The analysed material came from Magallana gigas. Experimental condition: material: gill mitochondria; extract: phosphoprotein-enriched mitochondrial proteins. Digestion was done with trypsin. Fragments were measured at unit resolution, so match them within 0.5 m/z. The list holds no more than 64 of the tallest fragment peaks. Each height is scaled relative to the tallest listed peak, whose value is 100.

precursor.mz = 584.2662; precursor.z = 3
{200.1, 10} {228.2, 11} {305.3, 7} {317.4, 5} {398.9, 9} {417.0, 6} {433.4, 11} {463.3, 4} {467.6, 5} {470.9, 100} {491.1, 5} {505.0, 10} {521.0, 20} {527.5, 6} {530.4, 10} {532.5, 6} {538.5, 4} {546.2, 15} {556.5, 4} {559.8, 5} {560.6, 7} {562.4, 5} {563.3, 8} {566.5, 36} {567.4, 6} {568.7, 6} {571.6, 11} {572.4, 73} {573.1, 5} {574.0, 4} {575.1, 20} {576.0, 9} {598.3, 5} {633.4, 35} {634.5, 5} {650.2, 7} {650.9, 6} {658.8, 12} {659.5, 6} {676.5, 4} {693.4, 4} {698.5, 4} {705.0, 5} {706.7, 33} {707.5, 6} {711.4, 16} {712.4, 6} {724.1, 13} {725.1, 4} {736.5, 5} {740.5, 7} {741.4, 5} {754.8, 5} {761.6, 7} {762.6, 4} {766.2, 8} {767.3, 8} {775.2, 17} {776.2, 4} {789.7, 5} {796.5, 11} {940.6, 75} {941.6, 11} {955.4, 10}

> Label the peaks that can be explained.
305.3 y(3)+ | 433.4 y(4)+ | 633.4 y(6)+ | 796.5 y(7)+ | 398.9 y(7)++ | 463.3 y(8)++ | 521.0 y(9)++ | 658.8 y(11)++ | 775.2 y(13)++ | 598.3 b(5)+ | 711.4 b(6)+ | 955.4 b(8)+ | 559.8 b(9)++ | 200.1 y(2)-H2O+ | 693.4 b(6)-H2O+ | 724.1 b(12)++ or y(12)++ | 634.5 y(6)+ iso1 | 712.4 b(6)+ iso1

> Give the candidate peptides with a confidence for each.
DSTMYIDEYSIQSAK
Estimated confidence: confident, 99%

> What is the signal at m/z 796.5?
The peak at m/z 796.5 is y(7)+: the last 7 residues (YSIQSAK), charge 1+.